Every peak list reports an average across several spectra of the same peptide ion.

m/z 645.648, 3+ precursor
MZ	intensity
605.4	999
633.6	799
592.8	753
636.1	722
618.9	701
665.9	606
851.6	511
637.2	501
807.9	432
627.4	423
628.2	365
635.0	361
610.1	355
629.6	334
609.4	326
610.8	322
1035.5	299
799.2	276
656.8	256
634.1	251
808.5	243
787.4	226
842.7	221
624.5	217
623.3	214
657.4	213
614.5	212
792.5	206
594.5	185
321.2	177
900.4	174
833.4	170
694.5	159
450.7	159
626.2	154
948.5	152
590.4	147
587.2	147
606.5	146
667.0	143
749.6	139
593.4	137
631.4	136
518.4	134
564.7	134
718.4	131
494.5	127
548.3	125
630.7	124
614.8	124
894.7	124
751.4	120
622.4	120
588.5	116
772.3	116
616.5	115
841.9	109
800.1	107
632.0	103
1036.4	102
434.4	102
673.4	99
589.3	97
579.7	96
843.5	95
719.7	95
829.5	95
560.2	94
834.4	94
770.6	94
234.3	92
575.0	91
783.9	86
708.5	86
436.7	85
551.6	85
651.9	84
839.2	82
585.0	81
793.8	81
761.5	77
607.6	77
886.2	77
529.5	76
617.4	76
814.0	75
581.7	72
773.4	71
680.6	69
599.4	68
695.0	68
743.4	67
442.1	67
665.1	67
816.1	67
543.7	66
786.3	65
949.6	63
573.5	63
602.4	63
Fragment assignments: 605.4: y(6)+, 665.9: b(12)++, 851.6: b(16)++, 807.9: b(15)++, 609.4: b(11)++, 1035.5: y(10)+, 787.4: b(7)+, 321.2: y(3)+, 900.4: b(8)+, 833.4: y(8)+, 694.5: b(13)++, 948.5: y(9)+, 606.5: y(6)+ isotope, 518.4: y(10)++, 718.4: y(7)+, 494.5: b(9)++, 548.3: y(5)+, 751.4: b(14)++, 632.0: y(12)++, 1036.4: y(10)+ isotope, 434.4: y(4)+, 673.4: b(6)+, 560.2: b(5)+, 834.4: y(8)+ isotope, 234.3: y(2)+, 575.0: y(11)++, 949.6: y(9)+ isotope
Candidate: KNDSDLNISDDIGNISSK (confidence 0.99)
Modified residues: none
Intensity explained: 31%
From protein: U3 small nucleolar RNA-associated protein 6 (utp6, O60188)

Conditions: Source species: Schizosaccharomyces pombe. Fragmentation = CID. Fragments were measured at unit resolution, so match them within 0.5 m/z.